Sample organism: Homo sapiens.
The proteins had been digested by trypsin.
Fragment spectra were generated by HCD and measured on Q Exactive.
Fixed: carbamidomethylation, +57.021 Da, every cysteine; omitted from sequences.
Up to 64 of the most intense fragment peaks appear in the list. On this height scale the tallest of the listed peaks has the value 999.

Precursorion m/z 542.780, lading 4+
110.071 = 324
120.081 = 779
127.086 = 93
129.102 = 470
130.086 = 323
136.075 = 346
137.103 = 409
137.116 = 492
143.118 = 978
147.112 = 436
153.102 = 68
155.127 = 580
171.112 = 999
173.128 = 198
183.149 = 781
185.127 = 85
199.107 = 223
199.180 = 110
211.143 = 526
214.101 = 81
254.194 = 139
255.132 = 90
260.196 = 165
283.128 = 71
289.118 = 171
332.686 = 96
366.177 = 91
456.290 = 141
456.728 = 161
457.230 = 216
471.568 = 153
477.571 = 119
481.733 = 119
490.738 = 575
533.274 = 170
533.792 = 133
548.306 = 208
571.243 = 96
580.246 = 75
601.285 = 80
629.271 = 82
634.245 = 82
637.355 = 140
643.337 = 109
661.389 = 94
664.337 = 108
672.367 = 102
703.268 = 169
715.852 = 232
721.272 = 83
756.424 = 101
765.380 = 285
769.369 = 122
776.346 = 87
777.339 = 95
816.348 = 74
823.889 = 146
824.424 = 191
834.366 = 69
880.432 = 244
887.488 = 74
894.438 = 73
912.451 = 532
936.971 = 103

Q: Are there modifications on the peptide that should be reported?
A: Yes, report a heavy SILAC label on R9 and a heavy SILAC label on K18.

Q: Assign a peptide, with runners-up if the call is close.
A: TPPLITDYR[+10.0083]EYHTDTTVK[+8.0142]
Confidence in the match: 99%
Next best: none

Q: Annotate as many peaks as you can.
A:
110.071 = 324 [imm(H)]
120.081 = 779 [?]
127.086 = 93 [?]
129.102 = 470 [?]
130.086 = 323 [?]
136.075 = 346 [imm(Y)]
137.103 = 409 [?]
137.116 = 492 [y1-H2O]
143.118 = 978 [?]
147.112 = 436 [?]
153.102 = 68 [?]
155.127 = 580 [y1]
171.112 = 999 [a2]
173.128 = 198 [?]
183.149 = 781 [?]
185.127 = 85 [?]
199.107 = 223 [b2]
199.180 = 110 [?]
211.143 = 526 [?]
214.101 = 81 [?]
254.194 = 139 [y2]
255.132 = 90 [?]
260.196 = 165 [?]
283.128 = 71 [?]
289.118 = 171 [?]
332.686 = 96 [?]
366.177 = 91 [?]
456.290 = 141 [y4]
456.728 = 161 [?]
457.230 = 216 [?]
471.568 = 153 [?]
477.571 = 119 [y11+++]
481.733 = 119 [?]
490.738 = 575 [?]
533.274 = 170 [?]
533.792 = 133 [?]
548.306 = 208 [?]
571.243 = 96 [?]
580.246 = 75 [?]
601.285 = 80 [?]
629.271 = 82 [?]
634.245 = 82 [?]
637.355 = 140 [internal-PPLITD]
643.337 = 109 [?]
661.389 = 94 [?]
664.337 = 108 [?]
672.367 = 102 [y6]
703.268 = 169 [?]
715.852 = 232 [y11++]
721.272 = 83 [?]
756.424 = 101 [?]
765.380 = 285 [?]
769.369 = 122 [?]
776.346 = 87 [?]
777.339 = 95 [?]
816.348 = 74 [?]
823.889 = 146 [y13++]
824.424 = 191 [?]
834.366 = 69 [?]
880.432 = 244 [y14++]
887.488 = 74 [?]
894.438 = 73 [?]
912.451 = 532 [?]
936.971 = 103 [y15++]

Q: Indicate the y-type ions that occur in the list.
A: y1, y2, y4, y6, y11, y13, y14 and y15.

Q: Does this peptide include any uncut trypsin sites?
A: None were missed.